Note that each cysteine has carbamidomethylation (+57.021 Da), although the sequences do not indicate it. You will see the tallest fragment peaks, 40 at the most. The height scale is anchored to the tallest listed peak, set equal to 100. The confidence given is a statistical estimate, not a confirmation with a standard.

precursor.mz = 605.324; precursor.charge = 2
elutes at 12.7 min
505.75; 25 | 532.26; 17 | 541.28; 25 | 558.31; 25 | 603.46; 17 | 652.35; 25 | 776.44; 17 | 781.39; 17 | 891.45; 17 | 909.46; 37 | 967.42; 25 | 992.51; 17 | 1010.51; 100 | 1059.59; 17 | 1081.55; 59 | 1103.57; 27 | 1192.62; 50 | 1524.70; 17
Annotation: {"781.39": "y6", "909.46": "y7", "1010.51": "y8", "505.75": "y8²⁺", "1081.55": "y9", "541.28": "y9²⁺", "891.45": "y7-H2O", "992.51": "y8-H2O", "532.26": "y9-H2O²⁺"}
Best hit: KATQEAFMKR - 99%
Modifications: none
Formula: C52H88N16O15S
Share of listed intensity explained: 59%
Backbone bonds with an ion: 4 of 9
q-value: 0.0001
Protein: Fructose-bisphosphate aldolase B (Aldob, Q91Y97)
Position in protein: 322-331
Taxon: Mus musculus
Neutral mass: 1208.633 Da
Order not shown by the fragments: E5-R10

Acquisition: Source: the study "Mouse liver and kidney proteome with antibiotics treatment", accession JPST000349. The sample originates from Mus musculus. Sample conditions: material: liver. Proteolysis: trypsin. Acquisition instrument: TripleTOF 5600.